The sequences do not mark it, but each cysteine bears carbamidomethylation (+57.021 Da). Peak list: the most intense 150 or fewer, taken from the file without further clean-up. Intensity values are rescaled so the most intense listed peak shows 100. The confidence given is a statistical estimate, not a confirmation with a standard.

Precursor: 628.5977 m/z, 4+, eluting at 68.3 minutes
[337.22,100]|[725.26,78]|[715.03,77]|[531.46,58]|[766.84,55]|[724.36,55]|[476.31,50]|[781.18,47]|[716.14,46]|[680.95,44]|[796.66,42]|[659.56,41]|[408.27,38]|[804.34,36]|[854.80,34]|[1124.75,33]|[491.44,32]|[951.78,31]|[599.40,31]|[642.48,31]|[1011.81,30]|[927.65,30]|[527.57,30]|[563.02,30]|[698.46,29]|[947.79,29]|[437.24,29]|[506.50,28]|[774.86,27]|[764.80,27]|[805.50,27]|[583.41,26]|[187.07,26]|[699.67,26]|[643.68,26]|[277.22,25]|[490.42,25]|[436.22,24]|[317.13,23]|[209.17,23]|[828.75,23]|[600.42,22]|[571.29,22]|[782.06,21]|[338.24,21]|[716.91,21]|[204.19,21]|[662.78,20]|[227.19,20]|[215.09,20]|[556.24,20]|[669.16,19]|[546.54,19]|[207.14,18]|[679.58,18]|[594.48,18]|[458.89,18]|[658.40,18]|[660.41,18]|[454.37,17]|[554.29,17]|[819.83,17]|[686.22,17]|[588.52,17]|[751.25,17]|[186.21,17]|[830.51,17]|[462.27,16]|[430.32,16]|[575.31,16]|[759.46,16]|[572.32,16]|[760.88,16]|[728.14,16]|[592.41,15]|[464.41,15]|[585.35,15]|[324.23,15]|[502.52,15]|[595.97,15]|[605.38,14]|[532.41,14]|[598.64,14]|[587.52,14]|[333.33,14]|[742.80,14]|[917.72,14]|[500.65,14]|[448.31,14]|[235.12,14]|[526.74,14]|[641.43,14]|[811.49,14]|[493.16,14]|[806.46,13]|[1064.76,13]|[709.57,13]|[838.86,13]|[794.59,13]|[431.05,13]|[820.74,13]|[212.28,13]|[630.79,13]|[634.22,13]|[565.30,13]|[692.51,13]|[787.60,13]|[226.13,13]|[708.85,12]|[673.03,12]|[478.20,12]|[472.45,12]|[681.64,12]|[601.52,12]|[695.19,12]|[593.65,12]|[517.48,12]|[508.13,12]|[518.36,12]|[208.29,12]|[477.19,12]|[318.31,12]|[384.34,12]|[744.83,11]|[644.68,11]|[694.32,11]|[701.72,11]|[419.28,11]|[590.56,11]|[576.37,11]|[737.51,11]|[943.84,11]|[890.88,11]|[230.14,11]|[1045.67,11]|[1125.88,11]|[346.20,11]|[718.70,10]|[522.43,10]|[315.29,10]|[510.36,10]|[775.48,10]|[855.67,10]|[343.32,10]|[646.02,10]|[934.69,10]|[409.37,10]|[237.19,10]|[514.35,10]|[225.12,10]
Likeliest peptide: ITKFENAFLSHVISQHQTLLGK
Conf.: very strong, 98%
Modified residues: none
Formula: C115H183N31O32
Calculated monoisotopic mass: 2510.3645 Da
Precursor mass error: -1.1 ppm
Precursor neutral mass: 2510.362 Da
Order not fixed by the main ion series: I1-T2, E5-A7, H11-V12, S14-Q15, G21-K22
Peak identities: 204.19 y2, 430.32 y4, 531.46 y5, 659.56 y6, 796.66 y7, 1124.75 y10, 680.95 y12^2+, 781.18 y14^2+, 854.80 y15^2+, 766.84 y20^3+, 343.32 b3, 490.42 b4, 951.78 b8, 476.31 b8^2+, 1064.76 b9, 751.25 b13^2+, 1011.81 y9 or y18^2+, 532.41 y5 iso1, 660.41 y6 iso1, 1125.88 y10 iso1

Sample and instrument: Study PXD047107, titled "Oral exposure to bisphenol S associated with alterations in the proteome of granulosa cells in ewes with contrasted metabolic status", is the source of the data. The biological material was derived from Ovis aries. The study examines how chronic oral bisphenol S exposure (0 or 50 µg/kg/day) affects the granulosa cell proteome of ewes on restricted or well-fed diets, in a 2x2 design with 4 pooled biological replicates per group. Recorded for this sample: strain: Ile-de-France; material: granulosa cells from preovulatory follicles; fraction: gel band 2. Protease used: trypsin. Measurements were performed with LTQ Orbitrap Velos as the instrument. Fragment m/z values are accurate only to about 0.5.